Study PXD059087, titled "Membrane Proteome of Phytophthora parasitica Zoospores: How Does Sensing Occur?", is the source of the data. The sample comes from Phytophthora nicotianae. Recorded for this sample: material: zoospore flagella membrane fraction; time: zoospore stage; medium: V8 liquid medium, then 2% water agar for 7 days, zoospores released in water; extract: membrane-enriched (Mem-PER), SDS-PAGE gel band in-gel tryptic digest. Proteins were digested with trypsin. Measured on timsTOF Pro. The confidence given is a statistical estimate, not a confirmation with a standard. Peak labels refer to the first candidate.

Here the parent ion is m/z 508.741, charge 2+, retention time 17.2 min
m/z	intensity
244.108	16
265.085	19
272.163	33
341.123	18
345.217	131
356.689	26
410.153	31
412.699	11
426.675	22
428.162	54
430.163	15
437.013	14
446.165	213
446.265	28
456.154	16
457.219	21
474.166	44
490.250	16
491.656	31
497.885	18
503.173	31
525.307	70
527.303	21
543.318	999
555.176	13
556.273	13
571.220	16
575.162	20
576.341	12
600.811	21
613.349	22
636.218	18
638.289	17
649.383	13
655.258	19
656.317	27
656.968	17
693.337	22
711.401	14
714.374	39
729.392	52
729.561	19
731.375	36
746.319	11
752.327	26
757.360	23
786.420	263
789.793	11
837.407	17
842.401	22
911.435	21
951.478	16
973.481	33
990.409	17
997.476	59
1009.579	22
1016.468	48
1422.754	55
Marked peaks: 345.22: y3+, 446.27: y4+, 543.32: y5+, 272.16: y5++, 786.42: y7+, 474.17: b4+, 571.22: b5+, 525.31: y5-H2O+, 356.69: y6-NH3++, 456.15: b4-H2O+, 244.11: int. GW
Peptide matches:
1) DDGWPTPTK [almost certain]
Modified residues: none
Monoisotopic mass: 1015.4611 Da
Explained intensity: 56%
Bond coverage: 4 of 8
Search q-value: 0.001
Residues whose order the peaks leave open: G3-W4, P7-K9